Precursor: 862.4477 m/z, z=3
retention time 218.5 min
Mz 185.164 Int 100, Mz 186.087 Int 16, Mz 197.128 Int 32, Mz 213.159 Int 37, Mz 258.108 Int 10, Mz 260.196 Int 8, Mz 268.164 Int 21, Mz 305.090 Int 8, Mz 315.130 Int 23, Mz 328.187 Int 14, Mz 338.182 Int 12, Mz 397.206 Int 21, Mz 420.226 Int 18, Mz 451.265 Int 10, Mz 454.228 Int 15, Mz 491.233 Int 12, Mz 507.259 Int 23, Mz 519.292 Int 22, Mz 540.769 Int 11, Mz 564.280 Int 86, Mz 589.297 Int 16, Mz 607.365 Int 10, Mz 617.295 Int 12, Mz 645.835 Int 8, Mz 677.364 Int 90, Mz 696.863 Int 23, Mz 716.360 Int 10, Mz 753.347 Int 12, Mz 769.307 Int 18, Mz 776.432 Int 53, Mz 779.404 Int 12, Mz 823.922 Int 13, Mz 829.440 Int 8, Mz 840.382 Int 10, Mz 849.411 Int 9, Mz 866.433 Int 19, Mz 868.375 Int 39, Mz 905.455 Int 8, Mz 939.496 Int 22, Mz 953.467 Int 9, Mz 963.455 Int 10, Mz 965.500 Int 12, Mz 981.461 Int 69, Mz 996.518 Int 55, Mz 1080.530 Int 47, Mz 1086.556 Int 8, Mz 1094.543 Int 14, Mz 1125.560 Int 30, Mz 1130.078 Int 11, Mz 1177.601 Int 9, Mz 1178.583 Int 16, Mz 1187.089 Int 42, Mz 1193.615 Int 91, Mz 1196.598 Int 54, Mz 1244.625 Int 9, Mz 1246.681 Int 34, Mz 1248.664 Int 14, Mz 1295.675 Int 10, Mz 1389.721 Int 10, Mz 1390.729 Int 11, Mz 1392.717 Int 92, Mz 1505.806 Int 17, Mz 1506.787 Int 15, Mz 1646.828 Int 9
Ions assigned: 185.164 a2, 1392.717 y13, 1193.615 b12, 677.364 y6, 564.280 y5, 981.461 b10, 996.518 y9, 1196.598 y11, 776.432 y7, 1080.530 b11, 1187.089 y23++, 213.159 b2, 197.128 int. PV, 1125.560 y10, 507.259 y4, 696.863 y13++, 939.496 y8, 397.206 b4-H2O, 268.164 int. PVA, 420.226 y3, 1505.806 y14, 1178.583 y11-H2O, 454.228 b5-H2O, 328.187 b3, 823.922 b17++, 491.233 b10++, 617.295 int. PVAEGY, 338.182 int. VTH, 540.769 b11++, 451.265 int. THVI, 1295.675 y12, 258.108 int. AEG, 963.455 b10-H2O, 953.467 a10, 1646.828 b17, 905.455 b18++, 305.090 int. GSC[Carbamidomethyl], 645.835 b13++, 260.196 y2
Proposed peptide: VIDSGDGVTHVIPVAEGYVIGSC[Carbamidomethyl]IK
Conf.: very high
Monoisotopic mass: 2584.3207 Da
Precursor mass error: +0.2 ppm
Intensity explained: 77%
Cleavages seen: 16 of 24
Neutral mass: 2584.321 Da
Order not fixed by the main ion series: V1-I2, S4-H10, I24-K25

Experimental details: This one is from Homo sapiens. The sample: material: peripheral blood mononuclear cell nuclear extract; treatment: none (nuclear proteome); extract: nuclear extract, FASP digest; method: label-free, SAX fractionation; fraction: SAX pH 6. Precursors were fragmented using HCD.